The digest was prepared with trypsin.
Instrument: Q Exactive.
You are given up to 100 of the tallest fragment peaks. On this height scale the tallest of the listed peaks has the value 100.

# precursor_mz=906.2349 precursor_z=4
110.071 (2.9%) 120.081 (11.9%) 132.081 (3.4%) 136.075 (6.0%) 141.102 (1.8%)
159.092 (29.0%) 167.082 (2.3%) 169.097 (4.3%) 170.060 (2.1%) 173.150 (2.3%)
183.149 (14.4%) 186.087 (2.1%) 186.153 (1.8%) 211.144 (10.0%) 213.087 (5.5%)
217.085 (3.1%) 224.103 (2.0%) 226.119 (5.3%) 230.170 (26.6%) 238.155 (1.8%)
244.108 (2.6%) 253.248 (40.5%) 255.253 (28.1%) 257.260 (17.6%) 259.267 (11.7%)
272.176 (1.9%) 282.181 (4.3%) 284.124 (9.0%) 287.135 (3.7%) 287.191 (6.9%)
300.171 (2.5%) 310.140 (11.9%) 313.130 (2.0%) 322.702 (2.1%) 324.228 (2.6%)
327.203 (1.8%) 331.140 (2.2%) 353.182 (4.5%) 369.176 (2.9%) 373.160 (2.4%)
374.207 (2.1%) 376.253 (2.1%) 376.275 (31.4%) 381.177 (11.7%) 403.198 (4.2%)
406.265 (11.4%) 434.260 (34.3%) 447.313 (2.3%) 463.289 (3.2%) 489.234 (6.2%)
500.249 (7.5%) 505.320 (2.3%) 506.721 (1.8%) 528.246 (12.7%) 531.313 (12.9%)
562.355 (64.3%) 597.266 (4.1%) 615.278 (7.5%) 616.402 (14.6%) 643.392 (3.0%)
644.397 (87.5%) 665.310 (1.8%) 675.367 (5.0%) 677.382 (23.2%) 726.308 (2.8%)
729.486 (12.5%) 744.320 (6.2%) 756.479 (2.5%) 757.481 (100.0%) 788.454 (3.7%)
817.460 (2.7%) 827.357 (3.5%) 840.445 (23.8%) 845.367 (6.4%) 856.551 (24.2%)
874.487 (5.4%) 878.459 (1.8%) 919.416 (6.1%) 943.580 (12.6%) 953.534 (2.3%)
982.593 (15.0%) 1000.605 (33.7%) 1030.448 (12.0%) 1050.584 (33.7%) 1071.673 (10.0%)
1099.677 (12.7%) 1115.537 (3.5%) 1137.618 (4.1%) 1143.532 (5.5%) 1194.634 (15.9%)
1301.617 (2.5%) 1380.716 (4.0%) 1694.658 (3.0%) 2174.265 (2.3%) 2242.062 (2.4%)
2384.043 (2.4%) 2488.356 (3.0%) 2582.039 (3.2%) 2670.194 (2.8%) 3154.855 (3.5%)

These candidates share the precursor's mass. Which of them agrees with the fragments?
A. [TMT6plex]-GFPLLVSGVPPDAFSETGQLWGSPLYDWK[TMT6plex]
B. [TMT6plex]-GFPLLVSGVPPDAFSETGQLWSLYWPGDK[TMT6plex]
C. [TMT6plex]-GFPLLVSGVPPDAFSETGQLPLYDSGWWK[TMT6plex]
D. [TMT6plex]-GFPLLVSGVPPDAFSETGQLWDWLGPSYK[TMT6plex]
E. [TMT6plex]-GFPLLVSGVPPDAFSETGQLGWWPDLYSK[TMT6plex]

Best fit: A

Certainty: almost certain, 99%
Identified fragments: y1 = 376.28 | y2 = 562.36 | y3 = 677.38 | y4 = 840.45 | y5 = 953.53 | y6 = 1050.58 | y7 = 1137.62 | y8 = 1194.63 | y9 = 1380.72 | b1 = 287.19 | b2 = 434.26 | b3 = 531.31 | b4 = 644.40 | b5 = 757.48 | b6 = 856.55 | b7 = 943.58 | b8 = 1000.61 | b9 = 1099.68 | b8-H2O = 982.59 | a2 = 406.27 | a4 = 616.40 | a5 = 729.49 | a9 = 1071.67 | PL-CO internal = 183.15 | GQ internal = 186.09 | PL internal = 211.14 | PD internal = 213.09 | WG internal = 244.11 | LW-CO internal = 272.18 | PDA internal = 284.12 | TGQ internal = 287.14 | LW internal = 300.17 | PPD internal = 310.14 | WGS-H2O internal = 313.13 | PLL internal = 324.23 | WGS internal = 331.14 | PLY internal = 374.21 | PPDA internal = 381.18 | PLYD internal = 489.23 | PPDAF internal = 528.25 | PPDAFS internal = 615.28 | immonium F = 120.08 | immonium Y = 136.08 | immonium W = 159.09 | cleaved tag = 230.17